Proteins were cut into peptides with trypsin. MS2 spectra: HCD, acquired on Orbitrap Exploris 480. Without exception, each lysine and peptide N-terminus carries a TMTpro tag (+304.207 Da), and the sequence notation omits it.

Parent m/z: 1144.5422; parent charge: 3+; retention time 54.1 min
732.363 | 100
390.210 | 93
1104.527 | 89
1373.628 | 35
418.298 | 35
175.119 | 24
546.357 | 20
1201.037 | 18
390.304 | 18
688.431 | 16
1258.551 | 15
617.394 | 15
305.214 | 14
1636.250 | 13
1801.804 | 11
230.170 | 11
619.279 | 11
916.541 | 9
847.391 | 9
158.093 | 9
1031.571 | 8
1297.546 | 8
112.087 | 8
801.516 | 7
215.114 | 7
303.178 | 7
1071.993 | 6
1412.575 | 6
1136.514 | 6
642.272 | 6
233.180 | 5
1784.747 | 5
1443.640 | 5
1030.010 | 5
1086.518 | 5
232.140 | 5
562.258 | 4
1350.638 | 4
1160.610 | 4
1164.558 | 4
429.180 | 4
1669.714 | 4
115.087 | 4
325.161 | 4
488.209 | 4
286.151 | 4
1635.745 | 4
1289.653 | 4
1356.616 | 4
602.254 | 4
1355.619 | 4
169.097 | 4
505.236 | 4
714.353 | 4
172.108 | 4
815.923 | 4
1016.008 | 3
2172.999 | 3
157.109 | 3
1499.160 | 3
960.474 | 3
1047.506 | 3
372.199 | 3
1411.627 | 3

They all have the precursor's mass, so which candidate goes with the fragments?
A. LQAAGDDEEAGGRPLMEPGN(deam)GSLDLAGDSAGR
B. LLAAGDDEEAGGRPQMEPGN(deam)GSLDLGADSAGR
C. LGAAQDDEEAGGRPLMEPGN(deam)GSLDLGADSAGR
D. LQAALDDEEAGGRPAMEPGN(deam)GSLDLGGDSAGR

The answer is D.

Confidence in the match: 0.99
Labelled peaks:
112.087  imm R-NH3
157.109  y1-H2O
158.093  y1-NH3
169.097  int. PA
175.119  y1
215.114  y2-NH3
232.140  y2
286.151  y3-NH3
303.178  y3
305.214  whole tag
372.199  y4-H2O
390.210  y4
390.304  a1
418.298  b1
429.180  int. PAME
488.209  y5-NH3
505.236  y5
546.357  b2
562.258  y6
602.254  y7-NH3
617.394  b3
619.279  y7
688.431  b4
714.353  y8-H2O
732.363  y8
801.516  b5
815.923  b13 2+
847.391  y9
916.541  b6
960.474  y10
1030.010  b17 2+
1031.571  b7
1047.506  y11
1071.993  y23 2+
1086.518  y12-H2O
1104.527  y12
1136.514  y24 2+
1160.610  b8
1164.558  b20 2+
1201.037  y25 2+
1258.551  y26 2+
1289.653  b9
1350.638  b24 2+
1355.619  y15-H2O
1356.616  y15-H2O iso1
1373.628  y15
1443.640  y30 2+
1499.160  y31-NH3 2+
1801.804  y19